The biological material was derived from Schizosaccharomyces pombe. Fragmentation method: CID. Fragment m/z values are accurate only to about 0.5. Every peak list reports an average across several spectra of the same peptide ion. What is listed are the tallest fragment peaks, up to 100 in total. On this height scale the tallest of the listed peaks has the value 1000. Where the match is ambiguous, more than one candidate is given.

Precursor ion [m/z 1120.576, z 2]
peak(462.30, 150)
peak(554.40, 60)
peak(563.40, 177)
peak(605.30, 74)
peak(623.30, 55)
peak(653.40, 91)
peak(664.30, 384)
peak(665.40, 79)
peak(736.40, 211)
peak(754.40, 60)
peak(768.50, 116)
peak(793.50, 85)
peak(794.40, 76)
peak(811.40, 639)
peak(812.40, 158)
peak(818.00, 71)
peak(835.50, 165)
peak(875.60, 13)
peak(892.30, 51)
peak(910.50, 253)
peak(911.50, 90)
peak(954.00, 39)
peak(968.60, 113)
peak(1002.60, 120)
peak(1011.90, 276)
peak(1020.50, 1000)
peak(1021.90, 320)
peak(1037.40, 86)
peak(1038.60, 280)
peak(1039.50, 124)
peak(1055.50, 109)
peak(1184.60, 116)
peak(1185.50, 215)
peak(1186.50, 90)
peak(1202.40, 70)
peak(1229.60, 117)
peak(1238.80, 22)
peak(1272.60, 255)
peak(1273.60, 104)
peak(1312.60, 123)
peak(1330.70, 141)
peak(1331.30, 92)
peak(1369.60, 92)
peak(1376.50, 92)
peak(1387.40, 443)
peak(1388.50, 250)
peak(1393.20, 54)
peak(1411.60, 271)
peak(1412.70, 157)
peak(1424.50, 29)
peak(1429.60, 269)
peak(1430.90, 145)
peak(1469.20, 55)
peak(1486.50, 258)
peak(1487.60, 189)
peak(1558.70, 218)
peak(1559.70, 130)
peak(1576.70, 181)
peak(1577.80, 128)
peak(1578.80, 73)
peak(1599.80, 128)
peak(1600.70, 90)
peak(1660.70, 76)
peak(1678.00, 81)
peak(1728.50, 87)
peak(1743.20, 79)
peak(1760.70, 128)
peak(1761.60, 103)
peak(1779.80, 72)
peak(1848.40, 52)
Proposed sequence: TVPLTEIVDSFQVFTTSNNK - 0.99
PTMs: none | Bonds covered: 12 of 19 | Source protein: SDO1-like protein C21C3.19 (SPBC21C3.19, Q9P7K6) | Protein's organism: Schizosaccharomyces pombe
What each peak is: 462.30 (y(4)+), 563.40 (y(5)+), 623.30 (b(6)-H2O+), 664.30 (y(6)+), 665.40 (y(6)+ M+1), 736.40 (b(7)-H2O+), 754.40 (b(7)+), 811.40 (y(7)+), 812.40 (y(7)+ M+1), 835.50 (b(8)-H2O+), 892.30 (y(8)-H2O+), 910.50 (y(8)+), 911.50 (y(8)+ M+1), 968.60 (b(9)+), 1020.50 (y(18)++), 1037.40 (b(10)-H2O+), 1038.60 (y(9)+), 1039.50 (y(9)+ M+1), 1055.50 (b(10)+), 1184.60 (b(11)-H2O+), 1185.50 (y(10)+), 1186.50 (y(10)+ M+1), 1202.40 (b(11)+), 1272.60 (y(11)+), 1273.60 (y(11)+ M+1), 1312.60 (b(12)-H2O+), 1330.70 (b(12)+), 1369.60 (y(12)-H2O+), 1387.40 (y(12)+), 1388.50 (y(12)+ M+1), 1411.60 (b(13)-H2O+), 1429.60 (b(13)+), 1486.50 (y(13)+), 1487.60 (y(13)+ M+1), 1558.70 (b(14)-H2O+), 1559.70 (b(14)-H2O+ M+1), 1576.70 (b(14)+), 1577.80 (b(14)+ M+1), 1599.80 (y(14)+), 1600.70 (y(14)+ M+1), 1660.70 (b(15)-NH3+), 1678.00 (b(15)+)